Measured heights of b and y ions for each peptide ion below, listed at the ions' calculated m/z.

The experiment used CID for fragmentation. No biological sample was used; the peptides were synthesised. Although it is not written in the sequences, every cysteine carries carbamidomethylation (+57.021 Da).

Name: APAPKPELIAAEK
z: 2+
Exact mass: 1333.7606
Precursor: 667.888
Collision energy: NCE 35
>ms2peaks
240.134:60 [b3]
276.155:50 [y2]
337.187:10 [b4]
347.193:60 [y3]
418.230:150 [y4]
435.750:40 [y8++]
459.276:20 [b9++]
465.282:40 [b5]
494.795:50 [b10++]
499.798:140 [y9++]
530.313:50 [b11++]
531.314:30 [y5]
548.324:639 [y10++]
562.335:20 [b6]
583.843:589 [y11++]
594.835:50 [b12++]
632.369:340 [y12++]
644.398:90 [y6]
691.377:50 [b7]
773.440:30 [y7]
804.461:30 [b8]
870.493:999 [y8]
917.545:170 [b9]
988.583:120 [b10]
998.588:60 [y9]
1059.620:180 [b11]
1095.641:529 [y10]
1166.678:180 [y11]
1188.662:210 [b12]
//

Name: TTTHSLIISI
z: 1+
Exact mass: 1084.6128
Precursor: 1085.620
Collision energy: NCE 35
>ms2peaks
441.209:30 [b4]
528.241:70 [b5]
641.325:250 [b6]
754.409:779 [b7]
782.477:50 [y7]
867.493:999 [b8]
883.525:30 [y8]
954.525:400 [b9]
//

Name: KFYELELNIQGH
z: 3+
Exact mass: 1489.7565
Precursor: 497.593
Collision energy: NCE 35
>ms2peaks
156.077:50 [y1]
213.098:140 [y2]
227.624:130 [y4++]
276.171:40 [b2]
284.642:140 [b4++]
341.157:959 [y3]
405.709:490 [y7++]
439.234:210 [b3]
454.241:529 [y4]
462.251:300 [y8++]
519.269:180 [b8++]
526.772:40 [y9++]
568.277:999 [b4]
575.811:350 [b9++]
608.304:20 [y10++]
639.840:160 [b10++]
668.351:20 [b11++]
681.361:559 [b5]
810.403:809 [b6]
923.487:100 [b7]
1037.530:100 [b8]
//

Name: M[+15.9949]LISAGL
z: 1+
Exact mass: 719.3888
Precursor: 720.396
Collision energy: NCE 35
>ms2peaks
260.160:20 [y3]
261.127:280 [b2]
347.193:90 [y4]
374.211:999 [b3]
460.277:240 [y5]
461.243:240 [b4]
532.280:719 [b5]
573.361:20 [y6]
589.301:470 [b6]
//

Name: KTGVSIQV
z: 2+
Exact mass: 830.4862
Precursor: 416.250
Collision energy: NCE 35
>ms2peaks
118.086:10 [y1]
230.150:50 [b2]
246.145:230 [y2]
293.682:30 [b6++]
357.711:679 [b7++]
359.229:60 [y3]
386.240:430 [b4]
446.261:250 [y4]
473.272:90 [b5]
545.329:10 [y5]
586.356:559 [b6]
602.351:50 [y6]
714.414:999 [b7]
//